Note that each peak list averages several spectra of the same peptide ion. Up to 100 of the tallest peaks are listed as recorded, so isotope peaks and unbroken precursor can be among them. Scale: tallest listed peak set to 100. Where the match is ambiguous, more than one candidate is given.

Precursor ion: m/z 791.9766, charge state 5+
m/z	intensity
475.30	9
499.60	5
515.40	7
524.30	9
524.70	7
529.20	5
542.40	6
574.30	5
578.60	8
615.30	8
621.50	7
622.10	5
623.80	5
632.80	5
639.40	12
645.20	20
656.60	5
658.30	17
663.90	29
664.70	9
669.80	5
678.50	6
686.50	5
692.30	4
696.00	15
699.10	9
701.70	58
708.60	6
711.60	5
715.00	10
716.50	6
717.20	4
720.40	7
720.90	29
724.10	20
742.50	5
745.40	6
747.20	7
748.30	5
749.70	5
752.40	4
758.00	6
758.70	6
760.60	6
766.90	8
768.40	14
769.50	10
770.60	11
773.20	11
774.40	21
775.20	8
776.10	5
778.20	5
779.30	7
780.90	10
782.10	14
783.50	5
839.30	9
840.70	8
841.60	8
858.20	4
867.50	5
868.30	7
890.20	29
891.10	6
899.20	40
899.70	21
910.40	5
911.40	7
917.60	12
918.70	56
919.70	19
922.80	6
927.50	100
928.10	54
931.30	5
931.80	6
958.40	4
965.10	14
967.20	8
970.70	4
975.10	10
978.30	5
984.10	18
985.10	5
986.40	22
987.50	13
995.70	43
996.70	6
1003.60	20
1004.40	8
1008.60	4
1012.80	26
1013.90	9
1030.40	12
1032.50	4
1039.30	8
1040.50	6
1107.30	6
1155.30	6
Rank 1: QAAAQPHTEIPEGTTAEEAGIGDTPSLEDEAAGHVTQAR (almost certain)
PTMs: none; Formula: C164H259N49O65; Intensity explained: 25%; Bond coverage: 10 of 38
Ion assignments: 475.30 -> y4 | 524.30 -> b10(2+) | 574.30 -> y5 | 699.10 -> y13(2+) or y21(3+) | 768.40 -> y7 | 839.30 -> y8 | 899.20 -> y17(2+) | 910.40 -> y9 | 927.50 -> y18(2+) | 984.10 -> y19(2+) | 995.70 -> b20(2+) | 1012.80 -> y20(2+) | 1030.40 -> b10-NH3

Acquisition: Sampled organism(s): Homo sapiens. Fragmentation was carried out by CID. Fragments were measured at unit resolution, so match them within 0.5 m/z.